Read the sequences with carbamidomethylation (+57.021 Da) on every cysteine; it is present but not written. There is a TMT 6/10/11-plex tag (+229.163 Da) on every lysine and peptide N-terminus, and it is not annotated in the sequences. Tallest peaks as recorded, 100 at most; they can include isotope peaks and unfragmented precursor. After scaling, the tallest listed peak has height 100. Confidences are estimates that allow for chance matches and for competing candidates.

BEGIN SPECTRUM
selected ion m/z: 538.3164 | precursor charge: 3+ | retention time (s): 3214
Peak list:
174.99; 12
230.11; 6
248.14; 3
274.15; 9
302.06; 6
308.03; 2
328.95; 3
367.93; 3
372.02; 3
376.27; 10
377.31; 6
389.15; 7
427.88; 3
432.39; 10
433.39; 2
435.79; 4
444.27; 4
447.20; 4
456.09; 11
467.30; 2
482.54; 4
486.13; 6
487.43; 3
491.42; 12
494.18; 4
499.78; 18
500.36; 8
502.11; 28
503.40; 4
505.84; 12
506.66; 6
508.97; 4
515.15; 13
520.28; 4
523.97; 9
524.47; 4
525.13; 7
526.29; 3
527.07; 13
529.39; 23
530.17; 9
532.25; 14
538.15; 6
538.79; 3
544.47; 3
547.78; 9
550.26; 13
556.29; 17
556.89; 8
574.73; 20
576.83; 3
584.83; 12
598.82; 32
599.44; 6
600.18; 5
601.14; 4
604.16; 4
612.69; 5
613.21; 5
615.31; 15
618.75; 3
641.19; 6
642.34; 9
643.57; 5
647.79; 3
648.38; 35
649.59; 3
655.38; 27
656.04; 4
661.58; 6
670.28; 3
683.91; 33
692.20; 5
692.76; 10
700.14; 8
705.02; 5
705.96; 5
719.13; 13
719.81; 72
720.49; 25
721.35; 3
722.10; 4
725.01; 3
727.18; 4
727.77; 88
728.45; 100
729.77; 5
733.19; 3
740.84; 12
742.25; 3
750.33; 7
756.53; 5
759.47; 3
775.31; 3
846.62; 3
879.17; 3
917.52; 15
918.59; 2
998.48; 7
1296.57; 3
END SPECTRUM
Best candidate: EGLINNQILDVR
Certainty: 90%
Other candidates: none close
Modifications: only the fixed ones
Monoisotopic mass: 1611.9147 Da
Matched intensity: 32%
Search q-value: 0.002
Source protein: DNA-directed RNA polymerase subunit omega (rpoZ, P0A802)
Organism: Escherichia coli
Specificity: one end was not made by the enzyme
Order not shown by the fragments: E1-G2, N5-Q7
Assigned peaks: 174.99 is y1, 274.15 is y2, 389.15 is y3, 499.78 is b7++, 502.11 is y4, 529.39 is b3, 532.25 is precursor-H2O+++, 556.29 is b8++, 599.44 is y10++, 615.31 is y5, 642.34 is b4, 719.81 is b11++, 728.45 is a5, 998.48 is b7

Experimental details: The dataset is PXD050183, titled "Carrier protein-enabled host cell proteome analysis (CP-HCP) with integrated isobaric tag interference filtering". The sample comes from Escherichia coli. Sample conditions: strain: DH5-alpha; material: cell lysate digest; medium: LB broth. Protease: trypsin. Instrument: Orbitrap Fusion; fragmentation: CID. Fragments were measured at unit resolution, so match them within 0.5 m/z.